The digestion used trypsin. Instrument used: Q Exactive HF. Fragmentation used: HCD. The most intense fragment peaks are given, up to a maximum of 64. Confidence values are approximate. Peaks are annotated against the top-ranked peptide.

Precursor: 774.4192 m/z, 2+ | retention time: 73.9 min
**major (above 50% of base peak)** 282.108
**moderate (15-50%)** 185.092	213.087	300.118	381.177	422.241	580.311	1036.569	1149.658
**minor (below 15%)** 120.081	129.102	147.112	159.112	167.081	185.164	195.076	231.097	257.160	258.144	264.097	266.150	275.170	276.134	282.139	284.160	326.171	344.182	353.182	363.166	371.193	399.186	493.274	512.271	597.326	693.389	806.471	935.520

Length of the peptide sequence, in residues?
Residue count: 14.

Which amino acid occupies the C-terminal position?
Lysine [K].

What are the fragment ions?
147.112 y1; 275.170 y2; 422.241 y3; 493.274 y4; 580.311 y5; 693.389 y6; 806.471 y7; 935.520 y8; 1036.569 y9; 1149.658 y10; 213.087 b2; 300.118 b3; 399.186 b4; 512.271 b5; 129.102 y1-H2O; 257.160 y2-H2O; 258.144 y2-NH3; 195.076 b2-H2O; 282.108 b3-H2O; 381.177 b4-H2O; 185.092 a2; 371.193 a4; 231.097 int. TE; 266.150 int. PSV-H2O; 276.134 int. FQ; 284.160 int. PSV; 326.171 int. ITE-H2O; 344.182 int. ITE; 120.081 Imm-F

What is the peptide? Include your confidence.
DPSVITEILSAFQK
P(correct): 0.99
Competing matches: none

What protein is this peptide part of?
Acetyl-coenzyme A synthetase 2-like, mitochondrial (Acss1, Q99NB1), residues 660 to 673.

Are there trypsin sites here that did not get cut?
No.

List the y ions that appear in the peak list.
y1, y2, y3, y4, y5, y6, y7, y8, y9 and y10.